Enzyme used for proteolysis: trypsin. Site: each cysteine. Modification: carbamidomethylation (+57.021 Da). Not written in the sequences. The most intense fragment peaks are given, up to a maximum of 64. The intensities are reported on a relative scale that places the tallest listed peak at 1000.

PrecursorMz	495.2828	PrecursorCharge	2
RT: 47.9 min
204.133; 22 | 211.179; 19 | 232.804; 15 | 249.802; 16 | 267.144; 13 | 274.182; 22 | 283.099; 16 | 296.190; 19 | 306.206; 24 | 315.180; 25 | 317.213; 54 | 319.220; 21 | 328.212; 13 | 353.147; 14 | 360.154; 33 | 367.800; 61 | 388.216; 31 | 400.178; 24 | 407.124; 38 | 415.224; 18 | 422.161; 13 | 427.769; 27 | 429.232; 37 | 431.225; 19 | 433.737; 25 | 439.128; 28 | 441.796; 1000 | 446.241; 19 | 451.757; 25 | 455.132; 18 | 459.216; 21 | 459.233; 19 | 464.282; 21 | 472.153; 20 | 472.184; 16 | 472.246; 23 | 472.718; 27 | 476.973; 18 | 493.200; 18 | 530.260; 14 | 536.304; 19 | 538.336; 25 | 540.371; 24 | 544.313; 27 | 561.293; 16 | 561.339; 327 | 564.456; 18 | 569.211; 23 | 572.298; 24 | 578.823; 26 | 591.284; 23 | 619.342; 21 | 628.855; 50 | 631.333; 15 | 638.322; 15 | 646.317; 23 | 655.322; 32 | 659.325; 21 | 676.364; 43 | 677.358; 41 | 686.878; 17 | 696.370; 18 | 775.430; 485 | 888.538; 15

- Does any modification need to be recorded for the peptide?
  No modifications to list.

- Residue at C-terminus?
  Lysine [K].

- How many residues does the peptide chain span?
  Number of residues: 9.

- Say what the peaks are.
  204.133 y2 +GK
317.213 y3 +L
464.282 y4 +F
561.339 y5 +P
676.364 y6 +D
775.430 y7 +V
388.216 y7^2
429.232 b4
544.313 y5-NH3
659.325 y6-NH3
296.190 b3-H2O
360.154 internal DPF

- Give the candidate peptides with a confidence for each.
  TIVDPFLGK
Certainty: 0.99
Other contenders: none found

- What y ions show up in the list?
  y2, y3, y4, y5, y6 and y7.

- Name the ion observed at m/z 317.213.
  The peak at m/z 317.213 is assigned to y3, which represents the last 3 residues (LGK), charge 1+.